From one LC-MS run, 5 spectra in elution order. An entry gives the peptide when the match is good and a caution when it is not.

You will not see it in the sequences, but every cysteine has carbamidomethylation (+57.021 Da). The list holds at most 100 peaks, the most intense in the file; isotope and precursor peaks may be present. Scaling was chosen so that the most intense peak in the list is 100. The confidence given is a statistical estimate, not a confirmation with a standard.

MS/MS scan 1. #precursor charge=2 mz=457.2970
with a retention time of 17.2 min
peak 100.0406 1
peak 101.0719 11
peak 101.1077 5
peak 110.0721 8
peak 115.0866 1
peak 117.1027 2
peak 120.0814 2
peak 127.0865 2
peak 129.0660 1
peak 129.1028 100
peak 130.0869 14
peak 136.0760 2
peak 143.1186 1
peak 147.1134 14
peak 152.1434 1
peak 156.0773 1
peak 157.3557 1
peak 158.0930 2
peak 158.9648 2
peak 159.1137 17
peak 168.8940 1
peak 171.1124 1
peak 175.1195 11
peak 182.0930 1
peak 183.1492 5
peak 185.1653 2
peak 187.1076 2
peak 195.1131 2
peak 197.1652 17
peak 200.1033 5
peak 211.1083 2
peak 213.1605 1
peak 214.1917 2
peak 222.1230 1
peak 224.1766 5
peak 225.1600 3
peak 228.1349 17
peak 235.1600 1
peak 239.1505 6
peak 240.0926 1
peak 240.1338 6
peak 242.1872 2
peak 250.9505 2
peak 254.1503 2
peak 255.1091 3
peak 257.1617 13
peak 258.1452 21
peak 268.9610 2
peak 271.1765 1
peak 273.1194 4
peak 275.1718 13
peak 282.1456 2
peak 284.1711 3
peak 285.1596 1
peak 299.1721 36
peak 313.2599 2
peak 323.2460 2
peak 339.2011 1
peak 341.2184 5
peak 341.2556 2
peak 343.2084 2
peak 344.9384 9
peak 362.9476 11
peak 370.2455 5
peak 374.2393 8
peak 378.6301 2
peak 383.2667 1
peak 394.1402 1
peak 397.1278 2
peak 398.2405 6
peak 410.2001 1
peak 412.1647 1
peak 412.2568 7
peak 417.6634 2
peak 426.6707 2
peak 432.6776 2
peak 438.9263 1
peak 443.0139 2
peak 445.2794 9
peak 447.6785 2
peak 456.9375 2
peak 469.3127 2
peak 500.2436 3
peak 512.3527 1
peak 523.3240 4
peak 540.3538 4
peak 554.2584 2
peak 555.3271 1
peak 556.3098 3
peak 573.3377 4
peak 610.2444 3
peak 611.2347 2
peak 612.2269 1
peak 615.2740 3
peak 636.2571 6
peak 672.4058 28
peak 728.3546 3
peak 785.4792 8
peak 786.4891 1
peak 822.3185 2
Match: KLVAQLNK 0.65; else KLVQALNK 0.10
The peaks leave doubt about the order of one residue pair.
Identified fragments for the first candidate: 101.07 [imm. Q] | 101.11 [a1] | 129.10 [y1-H2O] | 130.09 [y1-NH3] | 147.11 [y1] | 214.19 [a2] | 224.18 [b2-H2O] | 225.16 [b2-NH3] | 242.19 [b2] | 299.17 [int(VAQ)] | 313.26 [a3] | 323.25 [b3-H2O] | 341.26 [b3] | 374.24 [y3] | 412.26 [int(LVAQ)] | 523.32 [b5-NH3] | 540.35 [b5] | 556.31 [y5-NH3] | 573.34 [y5] | 672.41 [y6]

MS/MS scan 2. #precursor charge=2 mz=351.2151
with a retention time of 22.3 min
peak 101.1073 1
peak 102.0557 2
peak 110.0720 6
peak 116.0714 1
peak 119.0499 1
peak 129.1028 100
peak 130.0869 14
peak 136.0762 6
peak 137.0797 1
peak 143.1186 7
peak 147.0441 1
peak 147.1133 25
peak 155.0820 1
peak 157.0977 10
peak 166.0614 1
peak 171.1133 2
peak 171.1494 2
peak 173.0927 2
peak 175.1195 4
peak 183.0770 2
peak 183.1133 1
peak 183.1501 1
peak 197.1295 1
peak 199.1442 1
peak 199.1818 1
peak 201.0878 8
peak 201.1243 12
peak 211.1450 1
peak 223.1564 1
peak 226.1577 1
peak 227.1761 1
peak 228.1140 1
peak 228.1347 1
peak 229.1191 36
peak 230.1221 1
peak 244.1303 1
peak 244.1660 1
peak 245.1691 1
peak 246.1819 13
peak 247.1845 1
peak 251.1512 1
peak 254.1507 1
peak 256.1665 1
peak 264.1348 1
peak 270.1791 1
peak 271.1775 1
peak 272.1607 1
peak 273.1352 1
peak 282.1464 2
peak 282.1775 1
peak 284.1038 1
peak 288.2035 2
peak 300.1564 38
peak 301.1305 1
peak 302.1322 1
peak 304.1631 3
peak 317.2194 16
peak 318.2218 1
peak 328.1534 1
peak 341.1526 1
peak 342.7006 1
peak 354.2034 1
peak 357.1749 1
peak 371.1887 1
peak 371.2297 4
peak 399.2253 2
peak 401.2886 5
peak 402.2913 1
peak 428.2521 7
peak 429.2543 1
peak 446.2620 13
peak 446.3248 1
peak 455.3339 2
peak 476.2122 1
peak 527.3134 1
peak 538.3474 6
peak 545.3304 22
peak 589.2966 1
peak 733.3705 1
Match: GVVEAVK 0.90
Identified fragments: 101.11 [imm. K] | 102.06 [imm. E] | 129.10 [a2] | 130.09 [y1-NH3] | 143.12 [int(AV-CO)] | 147.11 [y1] | 157.10 [b2] | 171.11 [int(AV)] | 171.15 [int(VV-CO)] | 173.09 [int(EA-CO)] | 183.08 [int(EA-H2O)] | 199.14 [int(VV)] | 201.09 [int(EA)] | 201.12 [int(VE-CO)] | 229.12 [int(VE)] | 230.12 [int(VE) 13C] | 246.18 [y2] | 247.18 [y2 13C] | 256.17 [b3] | 282.15 [int(VEA-H2O)] | 300.16 [int(VEA)] | 317.22 [y3] | 318.22 [y3 13C] | 342.70 [p-NH3 2+] | 399.23 [int(VVEA)] | 428.25 [y4-H2O] | 429.25 [y4-H2O 13C] | 446.26 [y4] | 545.33 [y5]

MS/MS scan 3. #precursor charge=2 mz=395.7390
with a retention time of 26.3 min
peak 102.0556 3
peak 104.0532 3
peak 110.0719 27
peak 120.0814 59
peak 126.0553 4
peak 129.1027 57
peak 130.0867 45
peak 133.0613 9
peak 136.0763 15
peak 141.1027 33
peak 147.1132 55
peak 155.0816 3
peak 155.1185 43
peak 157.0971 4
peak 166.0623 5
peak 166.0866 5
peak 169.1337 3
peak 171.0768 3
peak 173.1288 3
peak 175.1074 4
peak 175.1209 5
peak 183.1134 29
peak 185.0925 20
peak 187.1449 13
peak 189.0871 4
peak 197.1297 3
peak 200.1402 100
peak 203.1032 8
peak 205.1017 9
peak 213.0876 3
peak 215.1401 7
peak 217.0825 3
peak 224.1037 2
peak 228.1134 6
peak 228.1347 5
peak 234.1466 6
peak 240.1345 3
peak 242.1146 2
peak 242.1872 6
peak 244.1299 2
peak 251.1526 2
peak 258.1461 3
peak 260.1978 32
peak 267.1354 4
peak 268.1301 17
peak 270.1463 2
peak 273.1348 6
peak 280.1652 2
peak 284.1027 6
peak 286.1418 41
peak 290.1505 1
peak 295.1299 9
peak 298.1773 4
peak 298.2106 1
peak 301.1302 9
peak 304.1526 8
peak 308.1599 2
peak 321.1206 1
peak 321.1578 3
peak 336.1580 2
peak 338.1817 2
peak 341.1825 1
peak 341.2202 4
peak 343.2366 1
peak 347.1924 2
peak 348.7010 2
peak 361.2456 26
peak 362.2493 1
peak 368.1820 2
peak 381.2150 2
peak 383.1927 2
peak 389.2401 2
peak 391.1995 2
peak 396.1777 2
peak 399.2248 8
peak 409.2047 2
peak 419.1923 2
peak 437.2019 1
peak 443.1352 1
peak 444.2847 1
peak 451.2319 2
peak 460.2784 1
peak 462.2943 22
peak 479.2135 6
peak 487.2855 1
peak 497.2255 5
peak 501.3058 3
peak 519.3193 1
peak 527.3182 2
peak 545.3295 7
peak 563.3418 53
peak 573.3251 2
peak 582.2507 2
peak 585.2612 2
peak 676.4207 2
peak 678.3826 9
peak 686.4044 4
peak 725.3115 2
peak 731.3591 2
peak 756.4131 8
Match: NITTTLK 0.95
Identified fragments: 129.10 [y1-H2O] | 130.09 [y1-NH3] | 147.11 [y1] | 200.14 [a2] | 228.13 [b2] | 242.19 [y2-H2O] | 260.20 [y2] | 286.14 [int(TTT-H2O)] | 304.15 [int(TTT)] | 343.24 [y3-H2O] | 361.25 [y3] | 362.25 [y3 13C] | 444.28 [y4-H2O] | 462.29 [y4] | 545.33 [y5-H2O] | 563.34 [y5] | 676.42 [y6]

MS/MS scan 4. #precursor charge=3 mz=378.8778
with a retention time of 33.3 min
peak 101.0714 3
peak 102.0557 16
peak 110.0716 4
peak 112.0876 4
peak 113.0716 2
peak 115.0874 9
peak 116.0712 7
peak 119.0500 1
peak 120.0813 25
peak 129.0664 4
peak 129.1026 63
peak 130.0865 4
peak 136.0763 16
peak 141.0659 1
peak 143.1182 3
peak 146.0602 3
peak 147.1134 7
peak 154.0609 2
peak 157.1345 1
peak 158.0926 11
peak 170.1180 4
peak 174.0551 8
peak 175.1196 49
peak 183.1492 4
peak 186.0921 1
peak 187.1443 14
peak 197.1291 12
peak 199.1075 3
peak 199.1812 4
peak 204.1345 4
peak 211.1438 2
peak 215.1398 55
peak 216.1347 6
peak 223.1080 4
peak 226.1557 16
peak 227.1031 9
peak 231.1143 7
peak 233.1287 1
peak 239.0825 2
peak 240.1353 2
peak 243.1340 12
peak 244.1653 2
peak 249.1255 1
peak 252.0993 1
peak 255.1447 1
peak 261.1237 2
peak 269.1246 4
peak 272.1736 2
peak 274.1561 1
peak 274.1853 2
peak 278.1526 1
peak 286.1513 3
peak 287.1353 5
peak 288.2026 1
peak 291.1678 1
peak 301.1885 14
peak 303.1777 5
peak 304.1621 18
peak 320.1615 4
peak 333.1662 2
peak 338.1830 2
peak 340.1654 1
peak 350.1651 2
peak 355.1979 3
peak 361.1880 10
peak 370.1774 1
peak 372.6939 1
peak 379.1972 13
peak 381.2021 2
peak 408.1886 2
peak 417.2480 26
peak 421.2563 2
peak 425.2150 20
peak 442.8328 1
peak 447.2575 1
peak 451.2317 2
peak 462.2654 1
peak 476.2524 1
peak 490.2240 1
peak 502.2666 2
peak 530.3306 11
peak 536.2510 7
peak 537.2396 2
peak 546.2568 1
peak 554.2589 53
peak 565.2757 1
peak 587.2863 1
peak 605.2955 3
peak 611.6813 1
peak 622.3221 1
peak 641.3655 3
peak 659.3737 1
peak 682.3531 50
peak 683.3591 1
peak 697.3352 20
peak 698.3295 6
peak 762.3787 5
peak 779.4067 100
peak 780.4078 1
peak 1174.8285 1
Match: IELPKESYR 0.99
Identified fragments: 102.06 [imm. E] | 112.09 [imm. R-NH3] | 136.08 [imm. Y] | 158.09 [y1-NH3] | 175.12 [y1] | 183.15 [int(LP-CO)] | 211.14 [int(LP)] | 215.14 [a2] | 226.16 [int(PK)] | 243.13 [b2] | 333.17 [y5-NH3 2+] | 338.18 [y2] | 355.20 [int(PKE)] | 381.20 [y6-H2O 2+] | 408.19 [y3-NH3] | 425.22 [y3] | 502.27 [y8-H2O 2+] | 536.25 [y4-H2O] | 554.26 [y4] | 605.30 [int(PKESY)] | 682.35 [y5] | 683.36 [y5 13C] | 762.38 [y6-NH3] | 779.41 [y6] | 780.41 [y6 13C]

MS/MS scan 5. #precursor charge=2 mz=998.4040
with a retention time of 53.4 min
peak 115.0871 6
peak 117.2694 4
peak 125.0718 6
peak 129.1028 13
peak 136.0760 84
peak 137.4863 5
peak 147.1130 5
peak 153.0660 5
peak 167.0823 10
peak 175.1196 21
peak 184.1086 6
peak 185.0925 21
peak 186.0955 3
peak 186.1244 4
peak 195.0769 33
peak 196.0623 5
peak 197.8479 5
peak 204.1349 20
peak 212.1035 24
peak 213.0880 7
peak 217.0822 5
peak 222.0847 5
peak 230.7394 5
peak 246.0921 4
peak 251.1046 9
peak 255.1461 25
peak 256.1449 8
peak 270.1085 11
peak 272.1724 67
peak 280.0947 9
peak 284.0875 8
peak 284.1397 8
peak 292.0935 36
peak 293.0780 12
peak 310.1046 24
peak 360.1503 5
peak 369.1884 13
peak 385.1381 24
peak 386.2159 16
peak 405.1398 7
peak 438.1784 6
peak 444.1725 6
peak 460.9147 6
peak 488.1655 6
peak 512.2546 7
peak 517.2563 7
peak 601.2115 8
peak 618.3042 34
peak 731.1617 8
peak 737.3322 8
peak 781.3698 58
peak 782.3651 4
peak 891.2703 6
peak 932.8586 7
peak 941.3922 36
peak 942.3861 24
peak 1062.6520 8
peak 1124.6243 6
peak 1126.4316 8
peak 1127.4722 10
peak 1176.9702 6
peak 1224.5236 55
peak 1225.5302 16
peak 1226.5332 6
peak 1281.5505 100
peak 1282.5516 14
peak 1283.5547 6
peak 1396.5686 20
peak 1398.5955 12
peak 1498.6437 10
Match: not identified

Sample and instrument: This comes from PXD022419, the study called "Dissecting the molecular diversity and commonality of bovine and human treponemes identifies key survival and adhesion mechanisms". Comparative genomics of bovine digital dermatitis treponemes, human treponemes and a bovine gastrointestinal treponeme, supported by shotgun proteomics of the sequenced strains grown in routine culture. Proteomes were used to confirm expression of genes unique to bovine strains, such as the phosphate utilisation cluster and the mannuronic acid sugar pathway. Experimental condition: organism: Treponema sp. T19; material: cell pellet. Digest: trypsin. The experiment used Q Exactive as its mass spectrometer.